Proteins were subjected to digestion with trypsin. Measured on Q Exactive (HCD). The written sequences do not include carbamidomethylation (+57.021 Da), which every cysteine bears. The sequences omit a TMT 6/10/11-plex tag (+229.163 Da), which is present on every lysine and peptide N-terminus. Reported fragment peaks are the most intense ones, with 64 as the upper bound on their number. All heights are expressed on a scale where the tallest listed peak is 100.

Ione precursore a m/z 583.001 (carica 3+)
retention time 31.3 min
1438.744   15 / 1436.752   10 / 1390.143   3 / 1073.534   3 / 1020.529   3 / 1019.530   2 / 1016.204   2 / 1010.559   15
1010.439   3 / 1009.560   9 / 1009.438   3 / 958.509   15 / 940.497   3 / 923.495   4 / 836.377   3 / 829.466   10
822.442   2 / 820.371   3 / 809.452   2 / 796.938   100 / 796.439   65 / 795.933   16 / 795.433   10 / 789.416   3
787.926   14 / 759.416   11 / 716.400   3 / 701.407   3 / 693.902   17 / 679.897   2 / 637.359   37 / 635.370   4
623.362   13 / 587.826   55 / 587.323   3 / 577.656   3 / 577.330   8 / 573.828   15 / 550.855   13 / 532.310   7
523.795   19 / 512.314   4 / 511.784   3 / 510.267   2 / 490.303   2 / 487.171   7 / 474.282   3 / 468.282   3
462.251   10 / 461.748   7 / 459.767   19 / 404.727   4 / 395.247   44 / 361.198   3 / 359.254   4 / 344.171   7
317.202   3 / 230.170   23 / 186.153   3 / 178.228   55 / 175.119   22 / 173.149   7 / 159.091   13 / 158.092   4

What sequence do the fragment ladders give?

The precursor ion (m/z 583.001, charge 3+) has a neutral mass of 1745.981 Da.

The y series goes from the C-terminus, and its starting value is water plus a proton (19.018):
y1 175.119: +156.101 = R
y2 361.198: +186.079 = W
y3 474.282: +113.084 = L/I
y5 701.407: +227.125 = a gap that could be A + R, or L/I + N, or Q + V
y6 829.466: +128.059 = Q
y7 958.509: +129.043 = E
y8 1073.534: +115.025 = D
How far from the last y ion to MH+? 673.45 = a gap that could be K(+229.16) + S, after taking off the terminal +229.16

Putting the steps together: [673.45 Da]DEQ[227.125 Da]LWR. This is not a full sequence. L is written for L/I.

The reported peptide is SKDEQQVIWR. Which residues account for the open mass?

673.45 Da is [TMT6plex]-SK[TMT6plex], whose residues add up to 673.453.
227.125 Da is QV, whose residues add up to 227.127.
The peptide's calculated mass is 1745.983 Da.

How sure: 0.99
Assigned peaks: 158.09 = y1-NH3 | 159.09 = imm(W) | 175.12 = y1 | 230.17 = whole tag | 317.20 = b1 | 344.17 = y2-NH3 | 361.20 = y2 | 395.25 = b3^2 | 459.77 = b4^2 | 474.28 = y3 | 523.80 = b5^2 | 577.33 = p-NH3^3 | 587.83 = b6^2 | 637.36 = b7^2 | 693.90 = b8^2 | 701.41 = y5 | 829.47 = y6 | 940.50 = y7-H2O | 958.51 = y7 | 1073.53 = y8